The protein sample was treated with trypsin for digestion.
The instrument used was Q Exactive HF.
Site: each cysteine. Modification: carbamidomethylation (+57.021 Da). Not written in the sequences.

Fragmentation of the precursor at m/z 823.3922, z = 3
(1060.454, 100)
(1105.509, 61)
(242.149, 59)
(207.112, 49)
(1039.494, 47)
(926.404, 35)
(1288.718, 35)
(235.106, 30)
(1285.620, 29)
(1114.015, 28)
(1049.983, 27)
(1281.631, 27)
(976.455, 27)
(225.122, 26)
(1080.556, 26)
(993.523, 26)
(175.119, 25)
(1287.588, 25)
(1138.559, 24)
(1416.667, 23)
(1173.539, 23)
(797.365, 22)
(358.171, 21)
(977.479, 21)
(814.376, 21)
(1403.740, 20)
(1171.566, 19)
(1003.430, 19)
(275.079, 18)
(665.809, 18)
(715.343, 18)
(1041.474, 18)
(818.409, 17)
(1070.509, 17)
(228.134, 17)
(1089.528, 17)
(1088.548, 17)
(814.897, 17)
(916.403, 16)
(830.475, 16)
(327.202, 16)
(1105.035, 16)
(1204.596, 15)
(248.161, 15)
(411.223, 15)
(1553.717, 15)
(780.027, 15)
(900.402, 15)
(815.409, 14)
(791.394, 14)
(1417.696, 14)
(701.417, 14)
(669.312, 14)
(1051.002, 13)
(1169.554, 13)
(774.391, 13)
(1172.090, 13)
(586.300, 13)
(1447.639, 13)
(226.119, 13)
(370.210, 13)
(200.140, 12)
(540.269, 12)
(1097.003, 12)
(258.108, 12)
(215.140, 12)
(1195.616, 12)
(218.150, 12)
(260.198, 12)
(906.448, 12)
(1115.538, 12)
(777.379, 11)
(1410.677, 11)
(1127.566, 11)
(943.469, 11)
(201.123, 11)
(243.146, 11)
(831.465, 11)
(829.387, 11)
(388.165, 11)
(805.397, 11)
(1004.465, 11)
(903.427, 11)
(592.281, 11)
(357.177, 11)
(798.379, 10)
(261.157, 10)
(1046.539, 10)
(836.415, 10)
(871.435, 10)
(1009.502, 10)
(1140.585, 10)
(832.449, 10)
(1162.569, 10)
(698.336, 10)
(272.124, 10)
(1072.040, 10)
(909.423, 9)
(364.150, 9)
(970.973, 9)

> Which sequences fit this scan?
1. LQQFFNHHMFVLEQEEYTK, 99%

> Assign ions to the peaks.
1105.509 y17-NH3²⁺, 242.149 b2, 1039.494 y8, 926.404 y7, 1285.620 y10, 1114.015 y17²⁺, 1049.983 y16²⁺, 976.455 y15²⁺, 225.122 b2-NH3, 1138.559 y9, 1416.667 y11, 797.365 y6, 665.809 b10²⁺, 715.343 b11²⁺, 1041.474 y16-NH3²⁺, 248.161 y2, 411.223 y3, 1553.717 y12, 669.312 y5, 1169.554 y18-NH3²⁺, 370.210 b3, 540.269 y4, 777.379 y12²⁺, 592.281 b9²⁺, 836.415 b13²⁺
Further peaks fit a co-eluting peptide: VVCNIGSSMSCYLR/2 at m/z 823.38, with 175.119 y1, 586.300 b5, 916.403 y7, 1003.430 y8, 1060.454 y9, 1173.539 y10, 1287.588 y11